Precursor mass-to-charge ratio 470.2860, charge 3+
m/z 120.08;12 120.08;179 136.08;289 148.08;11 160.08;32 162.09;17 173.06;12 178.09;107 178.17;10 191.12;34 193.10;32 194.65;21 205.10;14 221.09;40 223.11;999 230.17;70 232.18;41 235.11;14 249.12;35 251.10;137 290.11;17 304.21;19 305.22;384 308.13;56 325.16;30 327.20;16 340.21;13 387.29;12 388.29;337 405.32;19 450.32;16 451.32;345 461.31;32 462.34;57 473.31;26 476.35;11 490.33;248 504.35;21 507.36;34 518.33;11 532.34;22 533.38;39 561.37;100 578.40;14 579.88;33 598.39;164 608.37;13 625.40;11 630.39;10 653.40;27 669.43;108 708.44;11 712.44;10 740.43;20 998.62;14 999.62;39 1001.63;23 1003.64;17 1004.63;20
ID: SYGK(tmtpro)AFK(tmtpro)
Confidence in the match: 0.95
Intensity explained: 73%; Backbone bonds with an ion: 5 of 6; Protein match: 2',3'-cyclic-nucleotide 3'-phosphodiesterase (Cnp, P16330); Protein positions: 276-282; Order taken from the database: S1-Y2
Assignments:
m/z 120.08;12 [?] 120.08;179 [imm F] 136.08;289 [imm Y] 148.08;11 [?] 160.08;32 [?] 162.09;17 [?] 173.06;12 [?] 178.09;107 [?] 178.17;10 [?] 191.12;34 [?] 193.10;32 [int(YG-28)] 194.65;21 [?] 205.10;14 [?] 221.09;40 [int(YG)] 223.11;999 [a2] 230.17;70 [?] 232.18;41 [?] 235.11;14 [?] 249.12;35 [?] 251.10;137 [b2] 290.11;17 [b3-18] 304.21;19 [?] 305.22;384 [tag ion] 308.13;56 [b3] 325.16;30 [?] 327.20;16 [?] 340.21;13 [?] 387.29;12 [?] 388.29;337 [?] 405.32;19 [?] 450.32;16 [?] 451.32;345 [y1] 461.31;32 [?] 462.34;57 [int(GK(tmtpro)-28)] 473.31;26 [?] 476.35;11 [int(K(tmtpro)A-28)] 490.33;248 [int(GK(tmtpro))] 504.35;21 [int(K(tmtpro)A)] 507.36;34 [?] 518.33;11 [?] 532.34;22 [?] 533.38;39 [?] 561.37;100 [int(GK(tmtpro)A)] 578.40;14 [?] 579.88;33 [y5(2+)] 598.39;164 [y2] 608.37;13 [?] 625.40;11 [?] 630.39;10 [?] 653.40;27 [int(YGK(tmtpro))] 669.43;108 [y3] 708.44;11 [int(GK(tmtpro)AF)] 712.44;10 [a4] 740.43;20 [b4] 998.62;14 [?] 999.62;39 [?] 1001.63;23 [?] 1003.64;17 [?] 1004.63;20 [?]

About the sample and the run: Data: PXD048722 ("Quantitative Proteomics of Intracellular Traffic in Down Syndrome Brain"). This one is from Mus musculus. Sample details: strain: Ts65Dn x B6C3F1 offspring; material: cerebral cortex synaptic fraction; extract: Triton-insoluble synaptic fraction. Digestion protease: trypsin. These spectra were measured on Orbitrap Fusion.